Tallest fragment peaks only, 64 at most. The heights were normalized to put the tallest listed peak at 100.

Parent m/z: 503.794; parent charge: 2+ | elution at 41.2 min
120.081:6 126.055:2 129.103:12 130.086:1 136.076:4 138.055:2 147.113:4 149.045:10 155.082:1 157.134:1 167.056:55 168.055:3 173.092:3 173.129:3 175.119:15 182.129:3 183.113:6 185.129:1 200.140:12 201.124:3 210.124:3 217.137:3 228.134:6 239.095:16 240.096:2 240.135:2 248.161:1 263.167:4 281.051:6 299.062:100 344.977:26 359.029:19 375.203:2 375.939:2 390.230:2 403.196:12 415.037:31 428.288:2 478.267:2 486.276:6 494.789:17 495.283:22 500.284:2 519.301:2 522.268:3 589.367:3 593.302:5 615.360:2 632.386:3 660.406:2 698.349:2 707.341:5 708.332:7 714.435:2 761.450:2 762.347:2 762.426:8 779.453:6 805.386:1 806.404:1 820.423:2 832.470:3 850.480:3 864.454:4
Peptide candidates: {"QVFLSTRR": "90%"}
Mods: none
Formula: C44H75N15O12
Theoretical neutral mass: 1005.5720 Da
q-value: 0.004
Protein match: Flavin-containing monooxygenase 5 (FMO5, P49326)
Protein positions: 210-217
Species: Homo sapiens
Neutral mass: 1005.573 Da
Stretches of unproven order: Q1-V2, S5-R7
Fragment annotation:
m/z 120.08: immonium F
m/z 175.12: y1
m/z 200.14: a2
m/z 210.12: b2-H2O
m/z 228.13: b2
m/z 375.20: b3
m/z 390.23: y6^2
m/z 494.79: p-H2O^2
m/z 495.28: p-NH3^2
m/z 519.30: y4
m/z 615.36: y5-NH3
m/z 632.39: y5
m/z 761.45: y6-H2O
m/z 762.43: y6-NH3
m/z 779.45: y6
m/z 832.47: b7

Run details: The analysed material came from Homo sapiens. The peptides come from proteins digested with trypsin. MS instrument: Q Exactive | fragmentation: HCD.